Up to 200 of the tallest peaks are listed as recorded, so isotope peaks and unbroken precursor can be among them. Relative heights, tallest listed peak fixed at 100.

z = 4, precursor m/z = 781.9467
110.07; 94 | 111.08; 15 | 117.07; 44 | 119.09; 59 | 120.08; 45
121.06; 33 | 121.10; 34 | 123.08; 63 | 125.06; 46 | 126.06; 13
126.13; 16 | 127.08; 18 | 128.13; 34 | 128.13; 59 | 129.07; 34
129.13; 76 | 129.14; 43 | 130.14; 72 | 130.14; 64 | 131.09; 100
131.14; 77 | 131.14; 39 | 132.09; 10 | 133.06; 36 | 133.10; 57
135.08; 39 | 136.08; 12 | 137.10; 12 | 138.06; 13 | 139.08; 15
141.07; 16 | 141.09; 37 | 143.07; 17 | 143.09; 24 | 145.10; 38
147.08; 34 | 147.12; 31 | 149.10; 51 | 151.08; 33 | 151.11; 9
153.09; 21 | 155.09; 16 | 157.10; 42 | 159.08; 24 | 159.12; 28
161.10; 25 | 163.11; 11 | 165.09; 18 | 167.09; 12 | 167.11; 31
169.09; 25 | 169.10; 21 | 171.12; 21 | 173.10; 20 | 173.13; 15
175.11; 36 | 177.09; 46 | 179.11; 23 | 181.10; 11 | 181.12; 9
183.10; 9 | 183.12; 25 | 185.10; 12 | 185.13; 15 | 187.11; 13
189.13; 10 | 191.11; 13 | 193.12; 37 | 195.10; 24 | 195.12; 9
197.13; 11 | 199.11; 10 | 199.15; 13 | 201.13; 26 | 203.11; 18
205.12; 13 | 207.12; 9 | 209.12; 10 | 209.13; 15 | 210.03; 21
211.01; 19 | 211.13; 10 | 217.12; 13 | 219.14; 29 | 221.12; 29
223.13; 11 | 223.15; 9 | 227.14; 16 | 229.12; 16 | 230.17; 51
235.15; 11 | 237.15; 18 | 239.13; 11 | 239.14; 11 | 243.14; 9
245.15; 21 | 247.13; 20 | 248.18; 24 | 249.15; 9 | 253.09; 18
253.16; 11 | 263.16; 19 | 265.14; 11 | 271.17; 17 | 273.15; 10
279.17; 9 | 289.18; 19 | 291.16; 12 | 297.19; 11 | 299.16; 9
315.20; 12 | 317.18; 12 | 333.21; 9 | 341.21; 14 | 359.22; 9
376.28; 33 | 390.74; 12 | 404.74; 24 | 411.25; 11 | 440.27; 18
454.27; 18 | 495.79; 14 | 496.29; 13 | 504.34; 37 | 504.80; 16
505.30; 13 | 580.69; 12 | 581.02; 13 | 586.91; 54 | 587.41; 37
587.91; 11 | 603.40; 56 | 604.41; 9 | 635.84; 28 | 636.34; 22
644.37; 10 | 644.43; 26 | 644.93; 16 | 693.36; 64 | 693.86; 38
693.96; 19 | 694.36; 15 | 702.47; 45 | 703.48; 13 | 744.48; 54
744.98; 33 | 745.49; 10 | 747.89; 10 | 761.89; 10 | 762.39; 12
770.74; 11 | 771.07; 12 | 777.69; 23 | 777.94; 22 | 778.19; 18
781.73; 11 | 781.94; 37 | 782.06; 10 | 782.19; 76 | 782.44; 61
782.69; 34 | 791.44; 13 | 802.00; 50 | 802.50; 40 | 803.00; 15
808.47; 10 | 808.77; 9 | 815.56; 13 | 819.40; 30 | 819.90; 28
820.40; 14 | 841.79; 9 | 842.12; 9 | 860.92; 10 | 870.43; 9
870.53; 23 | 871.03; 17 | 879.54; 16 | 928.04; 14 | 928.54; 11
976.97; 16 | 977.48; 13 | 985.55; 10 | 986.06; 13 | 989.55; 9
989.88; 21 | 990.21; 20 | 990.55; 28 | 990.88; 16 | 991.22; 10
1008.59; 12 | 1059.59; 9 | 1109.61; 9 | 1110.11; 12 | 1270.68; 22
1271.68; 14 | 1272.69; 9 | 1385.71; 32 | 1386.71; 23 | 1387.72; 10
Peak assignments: 376.28 y1 +K(+229.16); 504.34 y2 +Q; 603.40 y3 +V; 702.47 y4 +V; 815.56 y5 +I; 586.91 y6(2+) +K(+229.16); 644.43 y7(2+) +D; 693.96 y8(2+) +V; 744.48 y9(2+) +T; 802.00 y10(2+) +D; 870.53 y11(2+) +H; 580.69 y11(3+); 928.04 y12(2+) +D; 985.55 y13(2+) +D; 1109.61 y15(2+) +TF; 808.47 b5; 404.74 b5(2+); 454.27 b6(2+) +V; 1008.59 b7 +T; 504.80 b7(2+); 1270.68 b9 +FD; 635.84 b9(2+); 1385.71 b10 +D; 693.36 b10(2+); 761.89 b11(2+) +H; 819.40 b12(2+) +D; 976.97 b15(2+) +TVD; 770.74 b16(3+) +K(+229.16); 644.37 b4-NH3; 791.44 b5-NH3; 495.79 b7-H2O(2+); 860.92 b13-H2O(2+); 777.69 prec-NH3(4+); 781.94 prec(4+); 110.07 imm. H; 120.08 imm. F; 230.17 whole tag; 126.13 reporter; 128.13 reporter; 128.13 reporter; 129.13 reporter; 129.14 reporter; 130.14 reporter; 130.14 reporter; 131.14 reporter; 131.14 reporter; 496.29 b7-H2O(2+) isotope; 505.30 b7(2+) isotope; 581.02 y11(3+) isotope; 587.41 y6(2+) isotope; 587.91 y6(2+) 2nd isotope; 604.41 y3 isotope; 636.34 b9(2+) isotope; 644.93 y7(2+) isotope; 693.86 b10(2+) isotope; 694.36 b10(2+) 2nd isotope; 703.48 y4 isotope; 744.98 y9(2+) isotope; 745.49 y9(2+) 2nd isotope; 762.39 b11(2+) isotope; 771.07 b16(3+) isotope; 777.94 prec-NH3(4+) isotope; 778.19 prec-NH3(4+) 2nd isotope; 782.19 prec(4+) isotope; 782.44 prec(4+) 2nd isotope; 782.69 prec(4+) 3rd isotope; 802.50 y10(2+) isotope; 803.00 y10(2+) 2nd isotope; 819.90 b12(2+) isotope; 820.40 b12(2+) 2nd isotope; 871.03 y11(2+) isotope; 928.54 y12(2+) isotope; 977.48 b15(2+) isotope; 986.06 y13(2+) isotope; 1110.11 y15(2+) isotope; 1271.68 b9 isotope; 1272.69 b9 2nd isotope; 1386.71 b10 isotope; 1387.72 b10 2nd isotope
Plausible peptides: {"(+229.16)-RGFAFVTFDDHDTVDK(+229.16)IVVQK(+229.16)": "99%"}
Mods: a TMT 6/10/11-plex tag on the N-terminus, a TMT 6/10/11-plex tag on K16 and a TMT 6/10/11-plex tag on K21 | Molecular formula: C135[13C]12H229N32[15N]3O39 | Calculated mass: 3123.7326 Da | Intensity explained: 48% | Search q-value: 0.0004 | Neutral mass: 3123.758 Da

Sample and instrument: Source species: Mus musculus. The sample: strain: C57BL/6N; material: small intestine; extract: glycopeptide enriched (ZIC-HILIC); sex: 5 male and 5 female mice plus pooled reference in one TMT set. enzyme=trypsin. Instrument and fragmentation method: Orbitrap Exploris 240, HCD.